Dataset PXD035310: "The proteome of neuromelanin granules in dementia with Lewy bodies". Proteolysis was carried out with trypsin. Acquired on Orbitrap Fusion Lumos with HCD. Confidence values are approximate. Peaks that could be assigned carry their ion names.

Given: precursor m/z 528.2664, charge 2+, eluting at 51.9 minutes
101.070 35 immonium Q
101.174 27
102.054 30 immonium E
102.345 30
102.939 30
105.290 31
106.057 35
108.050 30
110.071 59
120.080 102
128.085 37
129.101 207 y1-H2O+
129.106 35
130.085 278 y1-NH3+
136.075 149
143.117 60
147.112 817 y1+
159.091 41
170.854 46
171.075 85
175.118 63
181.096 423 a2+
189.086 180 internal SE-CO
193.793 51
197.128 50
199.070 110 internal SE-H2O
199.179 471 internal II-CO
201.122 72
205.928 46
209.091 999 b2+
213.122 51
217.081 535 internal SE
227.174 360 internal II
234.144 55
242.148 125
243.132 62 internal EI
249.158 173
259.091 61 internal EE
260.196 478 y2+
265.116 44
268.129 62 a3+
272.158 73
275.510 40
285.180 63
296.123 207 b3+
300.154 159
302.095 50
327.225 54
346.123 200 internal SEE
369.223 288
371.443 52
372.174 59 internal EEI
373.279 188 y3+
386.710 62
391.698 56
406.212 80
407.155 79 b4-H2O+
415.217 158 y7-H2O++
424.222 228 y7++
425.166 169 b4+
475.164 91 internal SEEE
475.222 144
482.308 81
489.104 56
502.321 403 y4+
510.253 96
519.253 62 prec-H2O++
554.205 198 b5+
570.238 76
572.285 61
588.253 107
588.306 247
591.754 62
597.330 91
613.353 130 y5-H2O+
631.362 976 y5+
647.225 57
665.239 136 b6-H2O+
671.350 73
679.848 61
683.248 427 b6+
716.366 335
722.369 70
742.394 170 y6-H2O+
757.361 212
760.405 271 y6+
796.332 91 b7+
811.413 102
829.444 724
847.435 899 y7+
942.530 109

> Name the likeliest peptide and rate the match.
1) [-17.0265]-QPSEEEIIK [99%]

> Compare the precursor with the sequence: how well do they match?
A theoretical m/z of 528.2664 puts the error at 0.0 ppm.